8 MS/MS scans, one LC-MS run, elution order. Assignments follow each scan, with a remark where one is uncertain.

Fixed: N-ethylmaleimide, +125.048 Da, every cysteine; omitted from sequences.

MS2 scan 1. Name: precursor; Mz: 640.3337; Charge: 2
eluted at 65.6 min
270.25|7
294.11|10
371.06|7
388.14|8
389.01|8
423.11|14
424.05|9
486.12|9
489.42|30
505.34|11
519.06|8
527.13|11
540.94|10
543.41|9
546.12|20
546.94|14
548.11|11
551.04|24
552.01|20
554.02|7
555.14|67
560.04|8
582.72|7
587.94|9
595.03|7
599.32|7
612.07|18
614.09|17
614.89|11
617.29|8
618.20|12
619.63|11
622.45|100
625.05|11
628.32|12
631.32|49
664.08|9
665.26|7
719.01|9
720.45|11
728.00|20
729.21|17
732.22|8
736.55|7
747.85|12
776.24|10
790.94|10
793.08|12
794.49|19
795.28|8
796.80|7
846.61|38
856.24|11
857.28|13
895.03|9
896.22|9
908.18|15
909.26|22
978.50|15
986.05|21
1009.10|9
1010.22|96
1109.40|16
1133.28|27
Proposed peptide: GLVTDEIQEFK picked at isotope +1, probability 0.85 / GLVTDEIQ[+0.9840]EFK, probability 0.15
Either deamidation, or the instrument picked a heavier isotope.
Ions assigned, assuming the first:
mz,ion
294.11,y2
371.06,b4
423.11,y3
486.12,b5
551.04,y4
555.14,y9 2+
664.08,y5
728.00,b7
793.08,y6
856.24,b8
908.18,y7
1009.10,y8

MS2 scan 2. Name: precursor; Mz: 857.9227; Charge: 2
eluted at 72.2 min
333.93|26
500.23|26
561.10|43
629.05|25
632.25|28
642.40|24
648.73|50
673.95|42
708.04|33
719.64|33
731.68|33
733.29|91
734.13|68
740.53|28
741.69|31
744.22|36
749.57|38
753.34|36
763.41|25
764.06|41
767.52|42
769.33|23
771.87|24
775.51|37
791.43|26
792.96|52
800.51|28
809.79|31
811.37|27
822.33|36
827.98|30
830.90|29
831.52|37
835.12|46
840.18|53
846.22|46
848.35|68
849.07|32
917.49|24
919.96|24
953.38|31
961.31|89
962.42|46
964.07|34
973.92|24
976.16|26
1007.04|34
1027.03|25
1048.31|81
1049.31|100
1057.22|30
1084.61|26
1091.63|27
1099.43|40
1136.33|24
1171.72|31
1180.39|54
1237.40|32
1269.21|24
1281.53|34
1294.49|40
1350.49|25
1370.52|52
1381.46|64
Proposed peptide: YAVSNMSDITATIAEK picked at isotope +1, probability 0.99
Ions assigned:
mz,ion
333.93,b3
561.10,y5
632.25,y6
733.29,y7
740.53,y14 2+
753.34,b7
846.22,y8
848.35,precursor-H2O 2+
961.31,y9
962.42,y9 M+1
1048.31,y10
1136.33,b11-NH3
1350.49,b13-NH3

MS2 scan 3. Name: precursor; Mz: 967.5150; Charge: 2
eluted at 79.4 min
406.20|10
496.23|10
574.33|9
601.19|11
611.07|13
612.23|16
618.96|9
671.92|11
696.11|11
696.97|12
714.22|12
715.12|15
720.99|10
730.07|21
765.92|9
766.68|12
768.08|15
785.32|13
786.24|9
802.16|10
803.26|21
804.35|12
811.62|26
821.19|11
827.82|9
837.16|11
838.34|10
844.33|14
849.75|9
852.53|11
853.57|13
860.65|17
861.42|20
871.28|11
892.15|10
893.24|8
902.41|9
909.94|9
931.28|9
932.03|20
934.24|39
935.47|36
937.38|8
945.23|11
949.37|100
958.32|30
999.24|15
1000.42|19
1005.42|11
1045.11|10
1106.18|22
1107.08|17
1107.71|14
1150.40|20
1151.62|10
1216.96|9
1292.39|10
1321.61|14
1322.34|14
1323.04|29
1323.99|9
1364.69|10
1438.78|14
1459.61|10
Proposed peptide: LVVYHSQTAPLIDWYK picked at isotope +1, probability 0.98
Ions assigned:
mz,ion
496.23,y3
611.07,y4
612.23,b5
837.16,y6
934.24,y7
999.24,b9
1005.42,y8
1321.61,y11

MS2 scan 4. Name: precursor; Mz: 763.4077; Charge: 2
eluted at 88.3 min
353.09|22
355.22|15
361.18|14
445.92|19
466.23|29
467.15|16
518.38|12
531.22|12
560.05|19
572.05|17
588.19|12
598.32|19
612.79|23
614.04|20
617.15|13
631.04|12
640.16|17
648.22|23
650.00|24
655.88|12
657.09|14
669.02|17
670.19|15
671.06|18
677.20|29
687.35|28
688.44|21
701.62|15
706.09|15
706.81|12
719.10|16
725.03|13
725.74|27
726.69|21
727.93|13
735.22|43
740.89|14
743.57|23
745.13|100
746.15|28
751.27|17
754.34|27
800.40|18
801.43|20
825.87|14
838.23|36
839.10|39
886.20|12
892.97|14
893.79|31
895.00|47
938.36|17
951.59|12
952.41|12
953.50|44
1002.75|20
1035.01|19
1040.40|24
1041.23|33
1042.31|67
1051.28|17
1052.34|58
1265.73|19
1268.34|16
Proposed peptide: FIGQQILGFETSGK picked at isotope +1, probability 0.25 / anything else, probability 0.75
Ions assigned:
mz,ion
687.35,b6
800.40,b7
838.23,y8
951.59,y9

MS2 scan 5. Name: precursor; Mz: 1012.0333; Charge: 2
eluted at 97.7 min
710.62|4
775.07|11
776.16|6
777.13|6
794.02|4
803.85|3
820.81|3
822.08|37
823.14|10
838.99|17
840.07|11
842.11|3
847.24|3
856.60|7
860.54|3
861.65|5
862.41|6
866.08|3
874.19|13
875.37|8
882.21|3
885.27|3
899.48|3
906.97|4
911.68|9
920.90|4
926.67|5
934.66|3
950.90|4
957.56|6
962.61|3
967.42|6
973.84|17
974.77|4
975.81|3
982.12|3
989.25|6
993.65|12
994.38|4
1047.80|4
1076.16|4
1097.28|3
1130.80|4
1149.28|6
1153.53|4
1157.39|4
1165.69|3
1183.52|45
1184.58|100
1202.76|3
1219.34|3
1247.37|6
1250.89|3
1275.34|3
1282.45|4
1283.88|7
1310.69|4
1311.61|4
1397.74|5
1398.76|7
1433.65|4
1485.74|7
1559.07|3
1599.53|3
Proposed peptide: FYLNSDVPIVVNASQEVK picked at isotope +1, probability 0.50 / anything else, probability 0.50
Ions assigned:
mz,ion
775.07,y7
776.16,y7 M+1
822.08,b7-NH3
823.14,b7-NH3 M+1
838.99,b7
840.07,b7 M+1
874.19,y8
875.37,y8 M+1
1183.52,y11
1247.37,b11
1282.45,y12

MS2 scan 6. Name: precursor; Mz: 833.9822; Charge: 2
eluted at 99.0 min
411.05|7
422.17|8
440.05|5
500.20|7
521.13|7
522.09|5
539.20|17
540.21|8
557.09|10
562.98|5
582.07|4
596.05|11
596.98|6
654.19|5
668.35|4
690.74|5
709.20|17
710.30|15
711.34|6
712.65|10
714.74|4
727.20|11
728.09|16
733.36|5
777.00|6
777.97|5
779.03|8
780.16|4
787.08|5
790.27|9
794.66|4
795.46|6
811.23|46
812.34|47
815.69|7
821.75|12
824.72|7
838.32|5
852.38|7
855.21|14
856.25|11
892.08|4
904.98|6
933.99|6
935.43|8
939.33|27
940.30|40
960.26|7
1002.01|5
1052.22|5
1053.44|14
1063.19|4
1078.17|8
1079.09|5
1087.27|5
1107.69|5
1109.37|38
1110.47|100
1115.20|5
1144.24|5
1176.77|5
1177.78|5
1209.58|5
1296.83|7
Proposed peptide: ELQSVGIQPDVLVLR picked at isotope +1, probability 0.98
Ions assigned:
mz,ion
440.05,b4-H2O
500.20,y4
539.20,b5-H2O
540.21,b5-H2O M+1
557.09,b5
596.05,b6-H2O
709.20,b7-H2O
712.65,y13 2+
727.20,b7
811.23,y7
838.32,b8-NH3
855.21,b8
939.33,y8
1109.37,y10

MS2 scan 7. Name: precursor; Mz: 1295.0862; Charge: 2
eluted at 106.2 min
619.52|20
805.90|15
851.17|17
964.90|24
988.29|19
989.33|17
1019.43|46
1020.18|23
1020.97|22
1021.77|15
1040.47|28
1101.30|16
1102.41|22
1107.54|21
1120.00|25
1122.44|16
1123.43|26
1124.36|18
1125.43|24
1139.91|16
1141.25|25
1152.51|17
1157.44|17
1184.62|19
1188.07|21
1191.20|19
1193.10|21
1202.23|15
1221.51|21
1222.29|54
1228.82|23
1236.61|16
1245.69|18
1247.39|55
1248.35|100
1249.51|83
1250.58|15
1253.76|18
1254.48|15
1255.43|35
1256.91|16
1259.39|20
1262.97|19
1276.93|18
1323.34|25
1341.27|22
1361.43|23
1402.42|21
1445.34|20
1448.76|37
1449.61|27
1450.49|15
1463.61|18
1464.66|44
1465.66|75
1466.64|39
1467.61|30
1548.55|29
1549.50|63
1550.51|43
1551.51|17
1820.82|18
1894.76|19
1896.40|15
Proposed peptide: MAEYEASSGITSICPATMTLEEK picked at isotope +2, probability 0.85 / anything else, probability 0.15
Ions assigned:
mz,ion
851.17,y7 or b8-H2O
1019.43,y9
1122.44,b11-H2O
1193.10,y21 2+
1247.39,y10
1548.55,y13

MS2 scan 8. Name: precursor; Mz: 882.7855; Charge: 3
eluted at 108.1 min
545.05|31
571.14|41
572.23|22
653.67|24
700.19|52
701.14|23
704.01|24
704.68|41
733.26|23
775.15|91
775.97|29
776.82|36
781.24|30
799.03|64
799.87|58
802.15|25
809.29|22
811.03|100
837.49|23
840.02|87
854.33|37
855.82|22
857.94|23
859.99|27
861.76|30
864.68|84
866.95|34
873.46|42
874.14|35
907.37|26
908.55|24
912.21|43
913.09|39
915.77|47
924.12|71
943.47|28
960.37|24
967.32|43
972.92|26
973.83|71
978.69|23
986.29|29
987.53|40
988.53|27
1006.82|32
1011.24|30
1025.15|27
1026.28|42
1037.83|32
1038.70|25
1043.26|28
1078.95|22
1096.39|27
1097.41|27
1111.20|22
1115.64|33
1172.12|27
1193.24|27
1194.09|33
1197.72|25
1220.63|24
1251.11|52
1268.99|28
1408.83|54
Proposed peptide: LPERDEINPEINEALIVEFYNK picked at isotope +1, probability 0.90
Ions assigned:
mz,ion
571.14,y4
653.67,b11 2+
700.19,y5
701.14,y5 M+1
775.15,b13 2+
781.24,y6-H2O
799.03,y6
811.03,b14 2+
840.02,y14 2+
912.21,y7
924.12,b16 2+
967.32,b8
973.83,b17 2+
1037.83,b18 2+
1096.39,y9
1193.24,b20 2+ or b10

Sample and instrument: Cleavage enzyme: trypsin. Tandem mass spectra were obtained on Orbitrap Fusion Lumos by means of CID fragmentation. Fragment m/z values are accurate only to about 0.5.